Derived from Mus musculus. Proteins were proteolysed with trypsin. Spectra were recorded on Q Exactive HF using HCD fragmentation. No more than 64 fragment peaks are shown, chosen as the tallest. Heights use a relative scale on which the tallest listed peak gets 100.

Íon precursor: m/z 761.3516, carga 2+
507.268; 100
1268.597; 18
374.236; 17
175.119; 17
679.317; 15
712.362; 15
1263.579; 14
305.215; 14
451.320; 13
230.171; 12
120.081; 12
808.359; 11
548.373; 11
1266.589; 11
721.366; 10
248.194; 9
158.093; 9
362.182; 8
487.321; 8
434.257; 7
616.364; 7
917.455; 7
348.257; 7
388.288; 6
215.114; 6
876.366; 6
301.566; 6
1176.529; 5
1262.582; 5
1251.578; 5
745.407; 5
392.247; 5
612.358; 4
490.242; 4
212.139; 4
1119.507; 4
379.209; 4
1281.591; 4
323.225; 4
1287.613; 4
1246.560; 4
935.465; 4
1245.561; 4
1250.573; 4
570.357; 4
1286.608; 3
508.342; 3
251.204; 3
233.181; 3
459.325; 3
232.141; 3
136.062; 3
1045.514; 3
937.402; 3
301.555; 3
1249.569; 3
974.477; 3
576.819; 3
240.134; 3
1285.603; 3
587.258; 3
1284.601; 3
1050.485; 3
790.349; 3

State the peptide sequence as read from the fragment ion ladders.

Taking the precursor at m/z 761.3516 with its charge of 2+, we get a neutral mass of 1520.689 Da.

y series, C-terminal residue first, counted from water plus a proton (19.018):
y1 175.119: +156.101 = R
y2 232.141: +57.022 = G
y3 379.209: +147.068 = F
y(n) 507.268: +128.059 = a mass that would fit Q, or A + G
y(n) 679.317: +172.049 = a mass that would fit D + G
y(n) 808.359: +129.042 = E
y(n) 937.402: +129.043 = E
y(n) 1050.485: +113.083 = L/I
Last y ion to MH+: 471.21 = S(+79.97) with the terminal +304.21

Putting the steps together: [TMTpro]-S[Phospho]LEE[172.049][128.059]FGR. This is not a full sequence. Mass does not tell L from I, so L stands for either.

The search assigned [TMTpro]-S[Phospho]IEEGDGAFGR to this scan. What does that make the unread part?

172.049 Da is GD, whose residues add up to 172.048.
128.059 Da is GA, whose residues add up to 128.059.
Total: 1520.683 Da calculated, 1520.689 Da from the precursor.

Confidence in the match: 99%
Marked peaks: y(1) 175.119; y(2) 232.141; y(3) 379.209; y(5) 507.268; y(7) 679.317; y(8) 808.359; y(9) 937.402; y(10) 1050.485; y(1)-NH3 158.093; y(2)-NH3 215.114; y(3)-NH3 362.182; y(5)-NH3 490.242; y(8)-H2O 790.349; b(2)-H3PO4 487.321; b(3)-H3PO4 616.364; b(4)-H3PO4 745.407; b(6)-H3PO4 917.455; b(7)-H3PO4 974.477; b(8)-H3PO4 1045.514; parent-H3PO4++ 712.362; imm. F 120.081; tag ion 305.215